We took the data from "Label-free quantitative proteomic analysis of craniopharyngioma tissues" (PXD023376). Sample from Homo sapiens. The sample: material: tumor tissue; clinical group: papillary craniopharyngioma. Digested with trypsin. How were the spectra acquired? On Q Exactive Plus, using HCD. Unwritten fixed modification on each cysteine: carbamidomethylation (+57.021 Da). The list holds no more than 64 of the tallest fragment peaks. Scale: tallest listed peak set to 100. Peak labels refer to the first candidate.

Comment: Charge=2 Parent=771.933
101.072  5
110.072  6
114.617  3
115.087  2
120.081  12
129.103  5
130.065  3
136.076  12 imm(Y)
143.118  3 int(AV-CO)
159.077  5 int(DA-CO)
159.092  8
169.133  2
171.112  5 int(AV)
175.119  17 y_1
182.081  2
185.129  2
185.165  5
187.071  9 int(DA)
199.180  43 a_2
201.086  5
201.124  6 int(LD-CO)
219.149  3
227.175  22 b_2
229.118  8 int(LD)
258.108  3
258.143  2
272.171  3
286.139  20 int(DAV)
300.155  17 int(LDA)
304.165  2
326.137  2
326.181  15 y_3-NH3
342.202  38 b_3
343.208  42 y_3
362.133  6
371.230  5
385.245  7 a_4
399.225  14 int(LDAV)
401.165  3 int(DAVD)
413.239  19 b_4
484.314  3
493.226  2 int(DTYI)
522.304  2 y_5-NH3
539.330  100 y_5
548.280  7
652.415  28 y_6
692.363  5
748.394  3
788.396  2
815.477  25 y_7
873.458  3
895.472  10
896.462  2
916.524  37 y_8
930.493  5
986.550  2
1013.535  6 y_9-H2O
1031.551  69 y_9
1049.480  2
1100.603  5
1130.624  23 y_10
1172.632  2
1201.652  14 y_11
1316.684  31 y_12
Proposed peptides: {"LLDAVDTYIPVPAR": "99%"}
Elemental formula: C71H115N17O21
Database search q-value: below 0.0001
Protein match: Elongation factor Tu, mitochondrial (TUFM, P49411)
Order not fixed by the main ion series: P10-V11, P12-A13